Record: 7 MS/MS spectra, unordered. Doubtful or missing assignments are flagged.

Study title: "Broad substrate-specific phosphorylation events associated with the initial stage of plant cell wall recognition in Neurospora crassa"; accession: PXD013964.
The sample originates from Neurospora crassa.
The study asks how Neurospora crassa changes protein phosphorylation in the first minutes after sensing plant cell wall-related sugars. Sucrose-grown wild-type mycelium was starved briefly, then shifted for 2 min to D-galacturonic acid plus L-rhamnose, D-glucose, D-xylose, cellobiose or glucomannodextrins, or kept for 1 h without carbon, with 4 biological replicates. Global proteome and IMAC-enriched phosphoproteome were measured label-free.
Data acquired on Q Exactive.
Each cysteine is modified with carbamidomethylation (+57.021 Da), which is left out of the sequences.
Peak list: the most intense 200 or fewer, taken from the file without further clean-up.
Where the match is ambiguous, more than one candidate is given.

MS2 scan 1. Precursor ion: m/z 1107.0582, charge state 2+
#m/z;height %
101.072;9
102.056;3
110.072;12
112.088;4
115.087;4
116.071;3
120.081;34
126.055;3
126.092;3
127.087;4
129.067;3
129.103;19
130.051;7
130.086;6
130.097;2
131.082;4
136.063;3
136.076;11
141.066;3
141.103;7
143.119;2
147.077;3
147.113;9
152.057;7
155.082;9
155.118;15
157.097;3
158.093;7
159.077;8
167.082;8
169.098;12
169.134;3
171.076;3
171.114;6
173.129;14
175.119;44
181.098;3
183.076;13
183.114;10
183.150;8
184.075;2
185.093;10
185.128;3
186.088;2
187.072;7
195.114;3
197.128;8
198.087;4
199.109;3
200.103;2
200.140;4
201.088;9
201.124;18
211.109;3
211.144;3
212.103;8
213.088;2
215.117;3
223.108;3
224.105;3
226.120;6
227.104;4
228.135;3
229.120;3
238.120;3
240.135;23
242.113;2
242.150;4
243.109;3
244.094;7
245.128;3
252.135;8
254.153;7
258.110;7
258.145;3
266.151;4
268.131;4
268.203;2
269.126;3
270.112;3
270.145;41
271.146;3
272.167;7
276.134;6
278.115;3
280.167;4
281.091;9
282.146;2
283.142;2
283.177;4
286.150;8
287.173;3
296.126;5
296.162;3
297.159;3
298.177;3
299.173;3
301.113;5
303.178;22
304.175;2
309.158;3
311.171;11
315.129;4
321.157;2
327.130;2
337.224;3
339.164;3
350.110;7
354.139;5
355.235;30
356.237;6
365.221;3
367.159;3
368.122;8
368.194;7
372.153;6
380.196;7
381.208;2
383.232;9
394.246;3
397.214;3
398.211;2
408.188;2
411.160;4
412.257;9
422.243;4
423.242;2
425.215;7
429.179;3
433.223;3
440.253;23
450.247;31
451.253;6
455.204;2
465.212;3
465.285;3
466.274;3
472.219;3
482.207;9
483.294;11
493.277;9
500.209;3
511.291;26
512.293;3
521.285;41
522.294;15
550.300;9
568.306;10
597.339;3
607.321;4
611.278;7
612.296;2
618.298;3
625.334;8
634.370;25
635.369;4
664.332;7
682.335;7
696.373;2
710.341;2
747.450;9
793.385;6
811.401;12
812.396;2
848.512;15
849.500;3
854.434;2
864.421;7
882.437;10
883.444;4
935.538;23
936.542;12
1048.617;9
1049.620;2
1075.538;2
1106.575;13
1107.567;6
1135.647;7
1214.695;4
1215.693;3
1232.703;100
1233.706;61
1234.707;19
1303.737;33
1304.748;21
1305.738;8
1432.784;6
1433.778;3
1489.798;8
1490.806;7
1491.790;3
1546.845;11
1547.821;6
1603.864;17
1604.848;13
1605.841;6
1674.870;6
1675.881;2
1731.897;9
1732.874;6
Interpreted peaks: no assignments
Leading candidate: unknown
Neutral mass: 2212.102 Da

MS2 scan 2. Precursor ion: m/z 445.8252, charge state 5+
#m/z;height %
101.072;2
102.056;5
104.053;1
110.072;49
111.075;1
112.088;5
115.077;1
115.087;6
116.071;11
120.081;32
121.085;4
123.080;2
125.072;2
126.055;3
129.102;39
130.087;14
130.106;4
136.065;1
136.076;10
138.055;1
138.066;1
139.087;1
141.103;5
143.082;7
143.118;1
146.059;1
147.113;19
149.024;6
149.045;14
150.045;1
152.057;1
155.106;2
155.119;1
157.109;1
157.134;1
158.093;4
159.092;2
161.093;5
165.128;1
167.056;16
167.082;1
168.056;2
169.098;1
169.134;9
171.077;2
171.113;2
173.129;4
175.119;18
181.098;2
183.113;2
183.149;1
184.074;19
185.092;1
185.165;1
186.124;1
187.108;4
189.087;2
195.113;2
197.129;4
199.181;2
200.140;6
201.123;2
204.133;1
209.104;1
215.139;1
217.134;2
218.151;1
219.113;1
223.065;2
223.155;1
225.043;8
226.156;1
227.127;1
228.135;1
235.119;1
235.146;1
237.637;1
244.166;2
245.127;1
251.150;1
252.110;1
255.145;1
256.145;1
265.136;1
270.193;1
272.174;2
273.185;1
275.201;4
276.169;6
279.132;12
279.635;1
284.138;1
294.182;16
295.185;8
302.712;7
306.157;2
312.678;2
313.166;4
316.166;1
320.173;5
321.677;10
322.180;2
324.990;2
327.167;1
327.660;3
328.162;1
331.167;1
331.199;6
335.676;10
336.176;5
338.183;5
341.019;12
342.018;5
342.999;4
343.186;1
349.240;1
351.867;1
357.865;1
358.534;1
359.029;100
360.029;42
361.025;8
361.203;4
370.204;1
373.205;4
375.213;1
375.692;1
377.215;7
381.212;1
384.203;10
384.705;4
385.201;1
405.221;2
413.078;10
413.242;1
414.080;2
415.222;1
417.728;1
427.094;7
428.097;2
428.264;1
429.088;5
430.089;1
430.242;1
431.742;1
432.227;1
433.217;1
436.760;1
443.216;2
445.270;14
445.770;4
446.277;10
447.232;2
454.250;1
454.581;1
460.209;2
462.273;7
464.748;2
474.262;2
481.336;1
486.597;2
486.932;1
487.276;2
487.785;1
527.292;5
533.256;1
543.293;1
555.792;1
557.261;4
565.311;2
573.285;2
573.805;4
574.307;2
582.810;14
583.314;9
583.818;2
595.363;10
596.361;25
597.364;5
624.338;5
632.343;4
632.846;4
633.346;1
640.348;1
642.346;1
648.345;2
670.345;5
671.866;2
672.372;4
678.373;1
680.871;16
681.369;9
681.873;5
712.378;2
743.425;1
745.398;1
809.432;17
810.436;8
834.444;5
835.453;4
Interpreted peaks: 175.12 = y1+; 276.17 = y2+; 377.22 = y3+; 237.64 = y4++; 169.10 = b2+; 306.16 = b3+; 443.22 = b4+; 557.26 = b5+; 279.13 = b5++; 670.35 = b6+; 335.68 = b6++; 384.20 = b7++; 157.11 = y1-H2O+; 158.09 = y1-NH3+; 543.29 = y5-H3PO4+; 640.35 = y6-H3PO4+; 834.44 = y8-H3PO4+; 417.73 = y8-H3PO4++; 582.81 = y11-H3PO4++; 632.34 = y12-H3PO4++; 680.87 = y13-H3PO4++; 375.69 = b7-NH3++; 141.10 = a2+; 415.22 = a4+; 642.35 = a6+; 294.18 = PPV internal; 381.21 = PPVS internal; 430.24 = VSSR internal; 460.21 = AHHN internal; 527.29 = PVSSR internal; 110.07 = immonium H; 112.09 = immonium R-NH3; 111.08 = immonium H M+1; 279.64 = b5++ M+1; 336.18 = b6++ M+1; 384.71 = b7++ M+1; 385.20 = b7++ M+2; 583.31 = y11-H3PO4++ M+1; 583.82 = y11-H3PO4++ M+2; 632.85 = y12-H3PO4++ M+1; 633.35 = y12-H3PO4++ M+2; 681.37 = y13-H3PO4++ M+1; 681.87 = y13-H3PO4++ M+2; 835.45 = y8-H3PO4+ M+1
Leading candidate: PAHHNLPPVSSRPPPS(ph)PTTR
P(correct): 0.80
Also possible: PAHHNLPPVSS(ph)RPPPSPTTR (0.10); PAHHNLPPVS(ph)SRPPPSPTTR (0.05)
Neutral mass: 2224.090 Da

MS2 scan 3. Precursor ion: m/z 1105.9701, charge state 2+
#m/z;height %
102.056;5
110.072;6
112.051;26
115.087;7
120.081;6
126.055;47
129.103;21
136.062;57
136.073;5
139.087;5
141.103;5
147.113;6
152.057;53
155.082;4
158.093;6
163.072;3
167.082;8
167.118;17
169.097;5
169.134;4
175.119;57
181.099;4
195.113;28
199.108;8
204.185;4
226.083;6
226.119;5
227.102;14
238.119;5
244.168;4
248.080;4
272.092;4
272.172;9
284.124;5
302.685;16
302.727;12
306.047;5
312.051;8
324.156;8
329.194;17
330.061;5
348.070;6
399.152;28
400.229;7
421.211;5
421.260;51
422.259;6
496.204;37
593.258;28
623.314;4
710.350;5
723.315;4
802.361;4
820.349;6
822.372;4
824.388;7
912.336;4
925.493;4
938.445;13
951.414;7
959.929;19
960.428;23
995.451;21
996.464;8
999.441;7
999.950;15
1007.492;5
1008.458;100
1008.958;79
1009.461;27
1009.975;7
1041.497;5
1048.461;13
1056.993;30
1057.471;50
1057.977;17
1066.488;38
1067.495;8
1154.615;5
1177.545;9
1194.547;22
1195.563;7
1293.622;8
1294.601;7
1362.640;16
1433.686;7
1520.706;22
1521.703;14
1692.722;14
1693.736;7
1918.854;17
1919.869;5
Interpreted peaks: 175.12 = y1+; 421.26 = y3+; 623.31 = y5+; 710.35 = y6+; 824.39 = y7+; 938.45 = y8+; 995.45 = y9+; 1066.49 = y10+; 1194.55 = y11+; 1293.62 = y12+; 1057.47 = y20++; 195.11 = b2+; 421.21 = b4+; 593.26 = b6+; 158.09 = y1-NH3+; 1048.46 = y10-H2O+; 1177.55 = y11-NH3+; 1362.64 = y13-H3PO4+; 1433.69 = y14-H3PO4+; 1520.71 = y15-H3PO4+; 1918.85 = y19-H3PO4+; 959.93 = y19-H3PO4++; 1008.46 = y20-H3PO4++; 820.35 = b9-H3PO4+; 1692.72 = b18-H3PO4+; 167.12 = a2+; 1056.99 = p-H3PO4++; 199.11 = PE-CO internal; 227.10 = PE internal; 284.12 = PEG internal; 324.16 = PPE internal; 399.15 = PEGD internal; 496.20 = PPEGD internal; 102.06 = immonium E; 120.08 = immonium F; 422.26 = y3+ M+1; 960.43 = y19-H3PO4++ M+1; 996.46 = y9+ M+1; 1008.96 = y20-H3PO4++ M+1; 1009.46 = y20-H3PO4++ M+2; 1009.98 = y20-H3PO4++ M+3; 1057.98 = y20++ M+1; 1067.50 = y10+ M+1; 1195.56 = y11+ M+1; 1521.70 = y15-H3PO4+ M+1; 1693.74 = b18-H3PO4+ M+1; 1919.87 = y19-H3PO4+ M+1
Leading candidate: PPPEGDSAS(ph)VQAGNNSSDFVR
P(correct): 0.95
Also possible: n/a
Calculated mass: 2209.9277 Da | Share of listed intensity explained: 67% | Neutral mass: 2209.926 Da

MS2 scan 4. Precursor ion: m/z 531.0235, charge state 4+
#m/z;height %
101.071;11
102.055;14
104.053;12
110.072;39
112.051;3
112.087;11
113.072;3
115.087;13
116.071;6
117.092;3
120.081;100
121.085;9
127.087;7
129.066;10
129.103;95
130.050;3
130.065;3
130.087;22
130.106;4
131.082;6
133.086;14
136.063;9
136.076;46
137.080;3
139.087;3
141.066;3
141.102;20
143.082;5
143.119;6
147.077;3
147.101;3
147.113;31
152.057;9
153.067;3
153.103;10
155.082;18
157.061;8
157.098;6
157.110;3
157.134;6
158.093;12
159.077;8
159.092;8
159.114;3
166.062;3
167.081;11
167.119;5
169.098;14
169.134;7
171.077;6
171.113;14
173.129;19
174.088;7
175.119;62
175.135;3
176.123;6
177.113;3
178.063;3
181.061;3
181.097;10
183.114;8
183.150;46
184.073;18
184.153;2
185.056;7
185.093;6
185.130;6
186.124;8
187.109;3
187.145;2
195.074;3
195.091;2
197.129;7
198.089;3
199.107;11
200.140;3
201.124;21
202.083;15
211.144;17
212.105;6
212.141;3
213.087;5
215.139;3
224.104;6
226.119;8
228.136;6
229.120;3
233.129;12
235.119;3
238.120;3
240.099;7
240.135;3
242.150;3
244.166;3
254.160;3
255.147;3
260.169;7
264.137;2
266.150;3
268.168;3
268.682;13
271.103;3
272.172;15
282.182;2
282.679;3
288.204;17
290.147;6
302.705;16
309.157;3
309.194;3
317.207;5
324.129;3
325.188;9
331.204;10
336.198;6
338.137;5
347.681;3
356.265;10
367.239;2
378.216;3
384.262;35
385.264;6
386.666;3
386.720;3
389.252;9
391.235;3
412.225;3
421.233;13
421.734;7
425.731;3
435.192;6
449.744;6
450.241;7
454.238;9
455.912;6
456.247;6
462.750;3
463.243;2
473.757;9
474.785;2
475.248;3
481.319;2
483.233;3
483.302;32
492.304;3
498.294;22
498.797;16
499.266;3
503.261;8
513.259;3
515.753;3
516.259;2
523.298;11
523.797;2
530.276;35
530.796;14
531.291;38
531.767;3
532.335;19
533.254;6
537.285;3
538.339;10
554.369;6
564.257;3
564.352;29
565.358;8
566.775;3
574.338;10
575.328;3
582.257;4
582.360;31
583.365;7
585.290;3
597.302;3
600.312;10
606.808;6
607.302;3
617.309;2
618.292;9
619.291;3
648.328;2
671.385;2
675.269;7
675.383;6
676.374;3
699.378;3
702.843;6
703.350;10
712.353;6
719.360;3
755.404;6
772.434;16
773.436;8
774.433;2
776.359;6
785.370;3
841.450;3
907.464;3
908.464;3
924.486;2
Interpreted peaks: no assignments
Leading candidate: not identified
Neutral mass: 2120.065 Da

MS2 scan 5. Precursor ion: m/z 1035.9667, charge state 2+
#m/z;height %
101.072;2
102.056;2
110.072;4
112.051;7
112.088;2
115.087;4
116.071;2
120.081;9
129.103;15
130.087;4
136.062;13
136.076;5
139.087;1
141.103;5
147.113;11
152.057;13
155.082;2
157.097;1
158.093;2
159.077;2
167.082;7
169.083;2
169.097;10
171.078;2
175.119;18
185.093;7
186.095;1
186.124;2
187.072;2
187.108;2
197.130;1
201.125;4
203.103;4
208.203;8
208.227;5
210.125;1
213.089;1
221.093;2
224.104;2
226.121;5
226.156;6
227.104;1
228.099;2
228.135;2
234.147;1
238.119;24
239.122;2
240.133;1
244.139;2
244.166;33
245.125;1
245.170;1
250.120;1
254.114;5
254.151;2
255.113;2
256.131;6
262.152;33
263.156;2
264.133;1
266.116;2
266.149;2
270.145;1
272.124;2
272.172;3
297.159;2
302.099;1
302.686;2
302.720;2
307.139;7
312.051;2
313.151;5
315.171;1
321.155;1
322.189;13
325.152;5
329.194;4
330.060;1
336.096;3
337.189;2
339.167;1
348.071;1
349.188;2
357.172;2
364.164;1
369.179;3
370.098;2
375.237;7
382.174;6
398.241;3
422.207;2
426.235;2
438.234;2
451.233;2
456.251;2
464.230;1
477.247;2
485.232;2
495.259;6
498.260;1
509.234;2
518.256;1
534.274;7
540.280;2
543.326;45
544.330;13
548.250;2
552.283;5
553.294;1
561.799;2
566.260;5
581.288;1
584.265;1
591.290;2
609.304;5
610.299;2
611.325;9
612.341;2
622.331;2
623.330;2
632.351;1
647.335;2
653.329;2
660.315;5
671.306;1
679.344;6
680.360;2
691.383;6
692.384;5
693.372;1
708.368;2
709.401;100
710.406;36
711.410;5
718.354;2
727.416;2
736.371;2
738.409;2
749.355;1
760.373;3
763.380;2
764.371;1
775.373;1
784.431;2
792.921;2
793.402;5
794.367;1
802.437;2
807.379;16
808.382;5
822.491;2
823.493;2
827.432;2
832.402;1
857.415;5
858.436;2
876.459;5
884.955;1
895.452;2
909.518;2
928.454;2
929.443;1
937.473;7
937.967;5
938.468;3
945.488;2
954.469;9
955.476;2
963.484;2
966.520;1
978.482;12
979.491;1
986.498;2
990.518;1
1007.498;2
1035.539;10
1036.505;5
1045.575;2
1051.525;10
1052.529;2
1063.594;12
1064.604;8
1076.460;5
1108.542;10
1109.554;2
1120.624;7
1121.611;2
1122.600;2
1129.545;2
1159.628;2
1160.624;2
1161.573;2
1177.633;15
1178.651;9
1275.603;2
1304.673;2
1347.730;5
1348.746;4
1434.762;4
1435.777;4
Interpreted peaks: no assignments
Leading candidate: unassigned
Neutral mass: 2069.919 Da

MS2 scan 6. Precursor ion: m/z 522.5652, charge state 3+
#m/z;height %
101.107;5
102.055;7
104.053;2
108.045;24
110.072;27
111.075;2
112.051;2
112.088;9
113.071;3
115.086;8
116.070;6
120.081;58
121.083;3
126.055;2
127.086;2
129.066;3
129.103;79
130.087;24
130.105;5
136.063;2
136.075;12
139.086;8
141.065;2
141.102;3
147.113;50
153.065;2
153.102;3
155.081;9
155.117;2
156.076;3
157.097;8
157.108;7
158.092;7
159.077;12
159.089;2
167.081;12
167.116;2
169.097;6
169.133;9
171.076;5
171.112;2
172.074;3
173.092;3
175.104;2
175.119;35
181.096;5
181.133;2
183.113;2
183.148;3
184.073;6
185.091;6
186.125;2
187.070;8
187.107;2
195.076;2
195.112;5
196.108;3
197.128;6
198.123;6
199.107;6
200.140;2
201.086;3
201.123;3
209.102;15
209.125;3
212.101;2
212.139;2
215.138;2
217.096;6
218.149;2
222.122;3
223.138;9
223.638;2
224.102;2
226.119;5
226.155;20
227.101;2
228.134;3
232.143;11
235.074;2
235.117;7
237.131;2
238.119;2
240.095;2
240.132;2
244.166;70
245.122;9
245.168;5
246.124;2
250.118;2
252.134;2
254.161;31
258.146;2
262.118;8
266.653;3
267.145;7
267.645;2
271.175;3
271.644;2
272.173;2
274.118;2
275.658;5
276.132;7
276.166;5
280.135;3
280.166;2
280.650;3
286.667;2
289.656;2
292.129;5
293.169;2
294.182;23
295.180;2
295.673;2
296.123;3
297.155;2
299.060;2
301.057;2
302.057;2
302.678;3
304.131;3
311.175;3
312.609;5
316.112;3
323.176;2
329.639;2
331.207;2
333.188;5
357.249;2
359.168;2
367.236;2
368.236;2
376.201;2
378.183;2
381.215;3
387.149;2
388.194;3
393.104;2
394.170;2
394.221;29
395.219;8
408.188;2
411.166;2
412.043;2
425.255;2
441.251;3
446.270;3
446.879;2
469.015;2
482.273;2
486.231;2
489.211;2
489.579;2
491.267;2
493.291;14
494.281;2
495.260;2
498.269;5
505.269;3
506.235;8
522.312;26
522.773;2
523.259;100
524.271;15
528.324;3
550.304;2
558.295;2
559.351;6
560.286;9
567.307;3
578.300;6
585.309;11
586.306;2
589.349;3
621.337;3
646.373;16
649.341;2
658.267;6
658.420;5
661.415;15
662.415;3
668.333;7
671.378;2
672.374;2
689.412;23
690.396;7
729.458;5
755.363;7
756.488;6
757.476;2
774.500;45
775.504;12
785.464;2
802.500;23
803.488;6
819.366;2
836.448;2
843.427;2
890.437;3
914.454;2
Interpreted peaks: 147.11 = y1+; 294.18 = y2+; 441.25 = y3+; 498.27 = y4+; 585.31 = y5+; 819.37 = y7+; 254.16 = b2+; 129.10 = y1-H2O+; 130.09 = y1-NH3+; 567.31 = y5-H2O+; 668.33 = y6-CH4SO+; 237.13 = b2-NH3+; 293.17 = b3-H2O+; 394.22 = b4-H3PO4+; 491.27 = b5-H3PO4+; 578.30 = b6-H3PO4+; 658.27 = b6-H2O+; 289.66 = b6-H3PO4++; 329.64 = b6-H2O++; 649.34 = b7-H3PO4+; 274.12 = SGF-H2O internal; 292.13 = SGF internal; 101.11 = immonium K; 104.05 = immonium M; 112.09 = immonium R-NH3; 120.08 = immonium F; 121.08 = immonium F M+1; 130.11 = y1-H2O+ M+1; 295.18 = y2+ M+1; 395.22 = b4-H3PO4+ M+1; 586.31 = y5+ M+1
Leading candidate: RPGT(ph)PSASM(ox)SGFFK
P(correct): 0.80
Also possible: RPGTPSAS(ph)M(ox)SGFFK (0.10); RPGTPS(ph)ASM(ox)SGFFK (0.10)
Neutral mass: 1564.674 Da

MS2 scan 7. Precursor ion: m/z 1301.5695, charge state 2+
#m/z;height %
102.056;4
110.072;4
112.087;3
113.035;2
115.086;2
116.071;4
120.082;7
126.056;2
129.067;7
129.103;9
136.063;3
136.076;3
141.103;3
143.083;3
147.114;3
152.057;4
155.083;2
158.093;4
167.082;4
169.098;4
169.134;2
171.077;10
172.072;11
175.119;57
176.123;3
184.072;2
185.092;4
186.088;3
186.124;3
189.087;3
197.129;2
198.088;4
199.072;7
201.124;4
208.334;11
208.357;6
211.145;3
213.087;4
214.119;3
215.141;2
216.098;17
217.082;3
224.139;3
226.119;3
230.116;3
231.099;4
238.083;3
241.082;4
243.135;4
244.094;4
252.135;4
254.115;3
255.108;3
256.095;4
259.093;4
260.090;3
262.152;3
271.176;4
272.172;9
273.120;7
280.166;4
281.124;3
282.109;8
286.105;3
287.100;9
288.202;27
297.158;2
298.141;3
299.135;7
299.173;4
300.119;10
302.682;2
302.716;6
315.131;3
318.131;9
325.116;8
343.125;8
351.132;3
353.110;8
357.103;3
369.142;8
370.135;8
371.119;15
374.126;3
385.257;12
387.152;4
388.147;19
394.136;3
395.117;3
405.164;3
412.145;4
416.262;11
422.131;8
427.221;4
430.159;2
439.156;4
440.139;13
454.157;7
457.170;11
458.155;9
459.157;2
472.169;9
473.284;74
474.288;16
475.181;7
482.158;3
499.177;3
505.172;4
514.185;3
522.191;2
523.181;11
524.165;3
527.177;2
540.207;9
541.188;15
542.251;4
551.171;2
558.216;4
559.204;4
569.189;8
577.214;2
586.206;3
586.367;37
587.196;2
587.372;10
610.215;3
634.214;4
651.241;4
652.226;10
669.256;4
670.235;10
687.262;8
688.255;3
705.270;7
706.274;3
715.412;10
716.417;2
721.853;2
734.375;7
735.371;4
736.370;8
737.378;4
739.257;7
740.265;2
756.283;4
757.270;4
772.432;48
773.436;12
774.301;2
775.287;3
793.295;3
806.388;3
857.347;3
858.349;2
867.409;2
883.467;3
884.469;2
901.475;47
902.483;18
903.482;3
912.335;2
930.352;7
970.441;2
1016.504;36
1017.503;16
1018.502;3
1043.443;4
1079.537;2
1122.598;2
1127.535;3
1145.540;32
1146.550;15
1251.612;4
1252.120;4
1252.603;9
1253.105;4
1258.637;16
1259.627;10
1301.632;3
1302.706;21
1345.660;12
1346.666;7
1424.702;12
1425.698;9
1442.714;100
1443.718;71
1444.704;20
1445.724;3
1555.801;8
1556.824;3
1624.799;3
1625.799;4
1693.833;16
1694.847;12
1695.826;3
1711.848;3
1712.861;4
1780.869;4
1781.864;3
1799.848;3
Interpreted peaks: no assignments
Leading candidate: no reliable match
Neutral mass: 2601.124 Da